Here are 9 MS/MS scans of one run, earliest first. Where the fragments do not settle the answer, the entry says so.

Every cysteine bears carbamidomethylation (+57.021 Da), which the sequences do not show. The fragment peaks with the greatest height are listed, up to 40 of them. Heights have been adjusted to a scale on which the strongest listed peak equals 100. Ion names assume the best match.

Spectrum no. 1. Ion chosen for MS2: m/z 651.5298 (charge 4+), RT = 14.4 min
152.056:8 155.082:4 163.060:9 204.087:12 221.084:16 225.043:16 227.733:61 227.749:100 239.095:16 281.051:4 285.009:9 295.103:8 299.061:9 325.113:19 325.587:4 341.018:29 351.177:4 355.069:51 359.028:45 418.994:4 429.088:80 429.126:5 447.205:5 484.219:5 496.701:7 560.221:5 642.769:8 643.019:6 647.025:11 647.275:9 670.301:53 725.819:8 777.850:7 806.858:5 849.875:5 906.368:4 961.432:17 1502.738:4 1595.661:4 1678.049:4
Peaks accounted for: 961.432 y10, 670.301 y14++, 447.205 y14+++, 777.850 y16++ +SQ, 849.875 y18++ +SG, 155.082 b2 +PG, 725.819 y15-NH3++, 647.025 prec-H2O++++, 647.275 prec-NH3++++
Proposed peptide: PGSGSSSGSSNSGSQPGSHPGSQSGSGER - 60%
Precursor neutral mass: 2602.090 Da

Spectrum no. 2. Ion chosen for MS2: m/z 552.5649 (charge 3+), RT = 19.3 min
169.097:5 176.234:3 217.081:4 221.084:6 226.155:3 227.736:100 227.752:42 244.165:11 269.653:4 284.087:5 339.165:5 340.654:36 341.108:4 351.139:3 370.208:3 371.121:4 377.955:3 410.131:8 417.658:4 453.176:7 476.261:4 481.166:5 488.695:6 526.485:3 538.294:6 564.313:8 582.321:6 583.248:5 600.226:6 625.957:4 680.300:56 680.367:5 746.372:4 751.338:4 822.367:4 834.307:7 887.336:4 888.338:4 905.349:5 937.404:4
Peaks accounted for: 244.165 y2 +PK, 583.248 y5 +ATS(ph), 680.300 y6 +P, 340.654 y6++, 751.338 y7 +A, 822.367 y8 +A, 937.404 y9 +D, 834.307 b9, 905.349 b10 +A, 226.155 y2-H2O, 582.321 y6-H3PO4, 284.087 b3-H2O, 341.108 b4-H2O, 600.226 b7-H2O, 887.336 b10-H2O, 888.338 b10-H2O isotope
Proposed peptide: EGDGSATTDAAPATS(ph)PK - 85% / EGDGSATTDAAPAT(ph)SPK - 5%
Matched intensity: 40%
Precursor neutral mass: 1654.673 Da
Order not shown by the fragments: E1-T8, A13-S15, P16-K17

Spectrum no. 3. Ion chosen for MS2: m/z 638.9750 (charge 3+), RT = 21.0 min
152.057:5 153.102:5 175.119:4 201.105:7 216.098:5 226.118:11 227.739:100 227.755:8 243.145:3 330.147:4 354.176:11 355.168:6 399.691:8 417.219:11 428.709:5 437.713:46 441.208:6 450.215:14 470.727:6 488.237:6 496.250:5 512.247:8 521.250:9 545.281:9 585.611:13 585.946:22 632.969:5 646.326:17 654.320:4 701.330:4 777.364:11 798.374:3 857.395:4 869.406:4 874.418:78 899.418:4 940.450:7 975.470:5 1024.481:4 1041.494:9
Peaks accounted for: 175.119 y1 +R, 417.219 y4 +GQG, 545.281 y5 +Q, 646.326 y6 +T, 777.364 y7 +M, 874.418 y8 +P, 437.713 y8++, 975.470 y9 +T, 488.237 y9++, 496.250 b5, 654.320 b7 +SA, 869.406 b9 +SQ, 940.450 b10 +A, 1041.494 b11 +T, 857.395 y8-NH3, 428.709 y8-H2O++, 701.330 y14-H2O++, 632.969 prec-H2O+++, 216.098 QS internal, 226.118 PQ internal, 330.147 TPM internal, 354.176 PQQ internal, 441.208 PQQS internal, 512.247 PQQSA internal
Proposed peptide: AAPQQSASQATPMTQGQGR - 99%
Matched intensity: 56%
Precursor neutral mass: 1913.903 Da
Order not shown by the fragments: A1-Q5, S6-A7, S8-Q9, G16-G18

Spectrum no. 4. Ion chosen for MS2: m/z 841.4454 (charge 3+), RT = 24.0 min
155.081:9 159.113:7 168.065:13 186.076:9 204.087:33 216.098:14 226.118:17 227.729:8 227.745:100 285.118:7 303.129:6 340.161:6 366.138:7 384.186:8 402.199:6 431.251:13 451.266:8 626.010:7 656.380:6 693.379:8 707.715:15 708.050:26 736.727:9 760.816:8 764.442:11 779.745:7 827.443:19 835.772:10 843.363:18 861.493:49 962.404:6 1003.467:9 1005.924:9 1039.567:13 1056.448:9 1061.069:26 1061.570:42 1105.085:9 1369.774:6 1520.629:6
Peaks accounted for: 764.442 y8, 861.493 y9 +P, 431.251 y9++, 656.380 y13++, 1061.069 y21++, 402.199 b5, 226.118 b3-H2O, 384.186 b5-H2O, 159.113 a2, 835.772 prec-NH3+++, 216.098 SGA internal, 303.129 SGAS internal, 340.161 PGGQ internal, 451.266 PPQK internal, 1061.570 y21++ isotope
Proposed peptide: VSGASPGGQQRQ(deam)GPPQKPPGPAGPIR - 20% / VSGASPGGQQ(deam)RQGPPQKPPGPAGPIR - 15% / VSGASPGGQ(deam)QRQGPPQKPPGPAGPIR - 15% / VSGASPGGQQR(cit)QGPPQKPPGPAGPIR - 5%
Precursor neutral mass: 2521.314 Da

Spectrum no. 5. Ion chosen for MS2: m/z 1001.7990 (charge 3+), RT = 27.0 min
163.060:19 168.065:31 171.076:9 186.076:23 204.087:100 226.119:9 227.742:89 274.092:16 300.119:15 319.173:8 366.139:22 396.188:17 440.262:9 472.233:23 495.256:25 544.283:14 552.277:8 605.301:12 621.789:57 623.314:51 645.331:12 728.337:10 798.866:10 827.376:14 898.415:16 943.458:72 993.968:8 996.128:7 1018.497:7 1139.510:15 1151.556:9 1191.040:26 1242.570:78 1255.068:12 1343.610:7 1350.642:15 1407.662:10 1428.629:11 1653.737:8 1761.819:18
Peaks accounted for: 319.173 y3 +GSR, 544.283 y6 +GPA, 645.331 y7 +T, 943.458 y10 +P(ox)GQ, 472.233 y10++, 1242.570 y13 +P(ox)GE, 621.789 y13++, 1428.629 y15 +GE, 798.866 y17++ +PA, 1653.737 y18 +G, 827.376 y18++, 1191.040 y25++, 1255.068 y27++ +GA, 396.188 b5, 495.256 b6 +V, 552.277 b7 +G, 623.314 b8 +A, 1018.497 b12, 1350.642 b15 +GFQ, 1407.662 b16 +G, 1761.819 b20, 605.301 b8-H2O, 996.128 prec-NH3+++, 171.076 P(ox)G internal, 226.119 PQ internal, 300.119 GEP(ox) internal
Proposed peptide: GPP(ox)GAVGAP(ox)GPQGFQGPAGEP(ox)GEP(ox)GQTGPAGSR - 25% / GP(ox)PGAVGAP(ox)GPQGFQGPAGEP(ox)GEP(ox)GQTGPAGSR - 10%
Precursor neutral mass: 3002.375 Da

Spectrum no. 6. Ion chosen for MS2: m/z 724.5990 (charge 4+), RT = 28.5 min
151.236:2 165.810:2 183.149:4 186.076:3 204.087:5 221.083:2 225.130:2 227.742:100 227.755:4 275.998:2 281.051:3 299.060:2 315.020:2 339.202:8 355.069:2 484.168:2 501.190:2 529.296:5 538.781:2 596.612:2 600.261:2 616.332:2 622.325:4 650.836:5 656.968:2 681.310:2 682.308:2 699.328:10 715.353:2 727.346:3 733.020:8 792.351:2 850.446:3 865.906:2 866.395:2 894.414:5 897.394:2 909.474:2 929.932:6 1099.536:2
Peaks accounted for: 529.296 y5, 616.332 y6 +S, 850.446 y8 +PH, 622.325 y12++, 650.836 y13++ +G, 715.353 y14++ +E, 865.906 y17++ +DGE, 894.414 y18++ +G, 596.612 y18+++, 929.932 y19++ +A, 733.020 y22+++ +PLQ, 501.190 b5, 600.261 b6 +V, 699.328 b7 +V, 909.474 b9 +PL, 484.168 b5-NH3, 681.310 b7-H2O, 682.308 b7-NH3, 339.202 PLQ internal
Proposed peptide: QEN(deam)GAVVPLQAGDGEEGPAPQPHSPPSTK - 90%
Matched intensity: 33%
Precursor neutral mass: 2894.367 Da
Order not shown by the fragments: Q1-A5, P8-L9, D13-E15, P18-Q21, P22-H23, P25-K29

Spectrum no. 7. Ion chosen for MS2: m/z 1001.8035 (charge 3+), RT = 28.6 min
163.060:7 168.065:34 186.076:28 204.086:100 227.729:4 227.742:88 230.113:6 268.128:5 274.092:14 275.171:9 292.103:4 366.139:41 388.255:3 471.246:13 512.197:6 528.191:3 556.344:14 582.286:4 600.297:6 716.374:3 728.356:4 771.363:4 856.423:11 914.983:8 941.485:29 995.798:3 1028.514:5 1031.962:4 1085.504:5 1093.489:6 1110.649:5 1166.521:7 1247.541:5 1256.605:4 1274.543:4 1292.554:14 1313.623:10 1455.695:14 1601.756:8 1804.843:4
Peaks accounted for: 275.171 y3 +GAK, 388.255 y4 +L, 556.344 y6 +PA, 716.374 y7 +C, 941.485 y10 +PGA, 471.246 y10++, 1028.514 y11 +S, 1256.605 y15, 1313.623 y16 +G, 856.423 y20++, 230.113 b2 +TQ, 600.297 b6, 1292.554 b14, 582.286 b6-H2O, 1274.543 b14-H2O, 995.798 prec-H2O+++
Proposed peptide: TQSPSVSSSSSGAEPSTLGGGGGSPGACPALGAK - 90%
Matched intensity: 25%
Precursor neutral mass: 3002.389 Da
Order not shown by the fragments: T1-Q2, S3-V6, S7-E14, P15-L18, P25-A27, P29-A30, G32-K34

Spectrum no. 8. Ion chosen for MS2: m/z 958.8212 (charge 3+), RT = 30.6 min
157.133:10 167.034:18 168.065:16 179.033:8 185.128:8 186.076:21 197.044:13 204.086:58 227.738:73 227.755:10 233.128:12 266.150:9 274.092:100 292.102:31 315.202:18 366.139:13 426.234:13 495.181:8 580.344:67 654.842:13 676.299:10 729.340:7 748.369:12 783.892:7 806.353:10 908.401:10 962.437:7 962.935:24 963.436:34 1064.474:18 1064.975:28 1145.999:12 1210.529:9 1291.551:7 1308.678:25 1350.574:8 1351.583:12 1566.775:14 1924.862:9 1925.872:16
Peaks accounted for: 315.202 y3 +PAK, 580.344 y6 +PPA, 1308.678 y14, 654.842 y14++, 426.234 b5, 1566.775 b18
Proposed peptide: LGSPAPATGASGQASELAPSTADSAVPPAPAK - 60%
Precursor neutral mass: 2873.442 Da

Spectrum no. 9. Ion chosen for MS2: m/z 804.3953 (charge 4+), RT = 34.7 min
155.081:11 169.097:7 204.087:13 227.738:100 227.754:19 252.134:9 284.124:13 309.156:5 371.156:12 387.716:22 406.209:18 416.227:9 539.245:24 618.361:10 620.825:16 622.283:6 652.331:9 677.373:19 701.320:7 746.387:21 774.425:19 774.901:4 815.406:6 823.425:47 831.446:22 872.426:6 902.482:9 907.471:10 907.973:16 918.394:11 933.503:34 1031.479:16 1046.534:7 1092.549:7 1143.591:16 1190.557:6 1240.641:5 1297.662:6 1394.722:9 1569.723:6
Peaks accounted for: 677.373 y7, 774.425 y8 +P, 387.716 y8++, 831.446 y9 +G, 416.227 y9++, 902.482 y10 +A, 1046.534 y12 +GS, 1143.591 y13 +P, 1240.641 y14 +P, 620.825 y14++, 1297.662 y15 +G, 1394.722 y16 +P, 746.387 y17++ +P, 774.901 y18++ +G, 823.425 y19++ +P, 907.471 y21++ +PA, 1092.549 y25++, 918.394 b9, 1031.479 b10 +I, 1569.723 b16, 618.361 b7-H3PO4, 933.503 b10-H3PO4, 155.081 PG internal, 169.097 PA internal, 252.134 PGP internal, 284.124 PAD internal, 309.156 GPPG internal, 371.156 PADS internal, 406.209 PGPPG internal, 539.245 PPAASD internal, 907.973 y21++ isotope
Proposed peptide: VVT(ph)PPAASDIPADSPAPGPPGPPGSAGPPGPPGPR - 65% / VVTPPAAS(ph)DIPADSPAPGPPGPPGSAGPPGPPGPR - 10%
Precursor neutral mass: 3213.552 Da

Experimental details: Peptides were produced with trypsin as the protease. Peptide fragmentation: HCD.